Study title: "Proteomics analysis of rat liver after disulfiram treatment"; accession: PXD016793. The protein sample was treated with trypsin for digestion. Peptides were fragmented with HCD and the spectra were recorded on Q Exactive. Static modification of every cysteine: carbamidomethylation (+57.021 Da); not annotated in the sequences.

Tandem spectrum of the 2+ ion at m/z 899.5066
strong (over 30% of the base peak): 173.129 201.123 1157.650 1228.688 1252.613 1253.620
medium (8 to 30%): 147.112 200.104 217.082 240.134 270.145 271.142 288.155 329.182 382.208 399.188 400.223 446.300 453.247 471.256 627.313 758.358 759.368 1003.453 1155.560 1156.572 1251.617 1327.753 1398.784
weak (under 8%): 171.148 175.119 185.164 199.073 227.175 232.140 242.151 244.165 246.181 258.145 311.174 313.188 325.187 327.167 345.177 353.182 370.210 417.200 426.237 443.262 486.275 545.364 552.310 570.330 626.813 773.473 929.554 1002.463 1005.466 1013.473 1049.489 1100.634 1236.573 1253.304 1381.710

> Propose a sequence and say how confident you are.
SIQAAVAGGNGVEVVSIVK
Probability correct: 0.99

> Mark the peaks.
| m/z | ion |
|---|---|
| 1228.688 | y13 |
| 1157.650 | y12 |
| 173.129 | a2 |
| 201.123 | b2 |
| 329.182 | b3 |
| 471.256 | b5 |
| 400.223 | b4 |
| 1327.753 | y14 |
| 453.247 | b5-H2O |
| 446.300 | y4 |
| 271.142 | internal-QAA |
| 147.112 | y1 |
| 1398.784 | y15 |
| 382.208 | b4-H2O |
| 1100.634 | y11 |
| 570.330 | b6 |
| 246.181 | y2 |
| 552.310 | b6-H2O |
| 370.210 | internal-QAAV |
| 242.151 | internal-AAV |
| 929.554 | y9 |
| 545.364 | y5 |
| 311.174 | b3-H2O |
| 443.262 | a5 |
| 313.188 | internal-IQA |
| 773.473 | y7 |

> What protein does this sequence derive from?
Ac2-233 (Igtp, Q7TPJ1), residues 1098 to 1116; the same sequence is also encoded elsewhere (other genes: 1).

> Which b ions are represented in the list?
b2, b3, b4, b5 and b6.

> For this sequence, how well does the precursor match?
theoretical_mz=899.5071; error=-0.5 ppm.

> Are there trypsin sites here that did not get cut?
Missed cleavages: none.